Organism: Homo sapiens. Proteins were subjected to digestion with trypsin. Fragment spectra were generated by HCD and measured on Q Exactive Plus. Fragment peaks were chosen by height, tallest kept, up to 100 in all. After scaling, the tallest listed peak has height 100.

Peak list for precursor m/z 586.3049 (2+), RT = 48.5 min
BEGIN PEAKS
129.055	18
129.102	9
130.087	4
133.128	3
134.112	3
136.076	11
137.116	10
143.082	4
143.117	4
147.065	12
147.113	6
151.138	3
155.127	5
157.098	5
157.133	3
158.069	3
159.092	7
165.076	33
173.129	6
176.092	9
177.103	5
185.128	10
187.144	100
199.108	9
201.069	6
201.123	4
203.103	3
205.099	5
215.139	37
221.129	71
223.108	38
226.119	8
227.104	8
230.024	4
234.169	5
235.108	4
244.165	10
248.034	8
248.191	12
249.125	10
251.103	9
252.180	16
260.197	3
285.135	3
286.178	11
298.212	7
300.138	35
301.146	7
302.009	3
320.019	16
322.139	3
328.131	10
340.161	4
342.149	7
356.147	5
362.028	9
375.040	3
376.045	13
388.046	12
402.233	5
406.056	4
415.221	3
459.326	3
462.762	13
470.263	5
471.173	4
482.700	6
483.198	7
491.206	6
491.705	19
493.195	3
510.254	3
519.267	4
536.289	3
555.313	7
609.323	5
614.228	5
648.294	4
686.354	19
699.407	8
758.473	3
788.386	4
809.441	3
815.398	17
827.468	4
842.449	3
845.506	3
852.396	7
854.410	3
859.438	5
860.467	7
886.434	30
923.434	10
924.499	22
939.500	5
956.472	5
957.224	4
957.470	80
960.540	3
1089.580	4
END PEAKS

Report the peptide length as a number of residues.
10 residues in total.

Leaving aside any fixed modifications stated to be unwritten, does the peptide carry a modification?
Yes, as follows: a heavy SILAC label on R10.

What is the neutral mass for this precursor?
1170.595 Da, calculated as (m/z − 1.00728) × 2.

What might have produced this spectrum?
TLAAEMQELR[Label:13C(6)15N(4)]
Chance of being right: 99%

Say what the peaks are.
185.128 -> y1; 187.144 -> a2; 215.139 -> b2; 286.178 -> b3; 298.212 -> y2; 555.313 -> y4; 686.354 -> y5; 815.398 -> y6; 886.434 -> y7; 957.470 -> y8